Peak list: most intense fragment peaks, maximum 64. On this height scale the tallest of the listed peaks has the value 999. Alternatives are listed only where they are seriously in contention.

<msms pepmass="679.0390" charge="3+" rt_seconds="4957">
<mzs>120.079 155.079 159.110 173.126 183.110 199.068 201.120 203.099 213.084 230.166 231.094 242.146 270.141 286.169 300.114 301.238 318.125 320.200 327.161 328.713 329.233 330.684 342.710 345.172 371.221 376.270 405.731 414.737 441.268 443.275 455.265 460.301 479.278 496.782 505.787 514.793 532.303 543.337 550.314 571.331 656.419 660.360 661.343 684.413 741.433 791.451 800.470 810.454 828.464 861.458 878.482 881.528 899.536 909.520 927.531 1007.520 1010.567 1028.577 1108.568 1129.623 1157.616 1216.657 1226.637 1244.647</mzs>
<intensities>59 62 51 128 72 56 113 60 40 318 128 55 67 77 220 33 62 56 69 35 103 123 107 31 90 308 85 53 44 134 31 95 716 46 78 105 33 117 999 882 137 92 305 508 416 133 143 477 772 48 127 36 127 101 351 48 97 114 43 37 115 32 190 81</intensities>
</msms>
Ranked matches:
1. (tmt)-VNQIGSVTESLQACK(tmt): favoured, 80%
2. (tmt)-VNQIGSVTESIQACK(tmt): outside chance, 20%
Ions assigned (first sequence): internal VT-CO 173.126; internal VT-H2O 183.110; internal VT 201.120; internal TE-CO 203.099; internal TE-H2O 213.084; tag ion 230.166; internal TE 231.094; internal QI 242.146; internal TES-H2O 300.114; a1 301.238; internal TES 318.125; b1 329.233; internal GSVT 345.172; y1 376.270; b2 443.275; y2 479.278; y3-H2O 532.303; a3 543.337; y3 550.314; b3 571.331; a4 656.419; y4-H2O 660.360; y4-NH3 661.343; b4 684.413; b5 741.433; y5 791.451; a6 800.470; b6-H2O 810.454; b6 828.464; y6-NH3 861.458; y6 878.482; a7 899.536; b7-H2O 909.520; b7 927.531; y7 1007.520; b8-H2O 1010.567; b8 1028.577; y8 1108.568; a9 1129.623; b9 1157.616; a10 1216.657; b10-H2O 1226.637; b10 1244.647

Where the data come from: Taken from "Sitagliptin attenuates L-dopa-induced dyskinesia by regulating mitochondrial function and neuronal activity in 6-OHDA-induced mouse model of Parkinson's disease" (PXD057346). Source species: Mus musculus. Conditions of this sample: run type: fraction series; material: striatum; mixed conditions: vehicle + L-dopa and sitagliptin + L-dopa; fraction: fraction 01. The digesting enzyme was trypsin. Which instrument and fragmentation? Orbitrap Exploris 240 and HCD.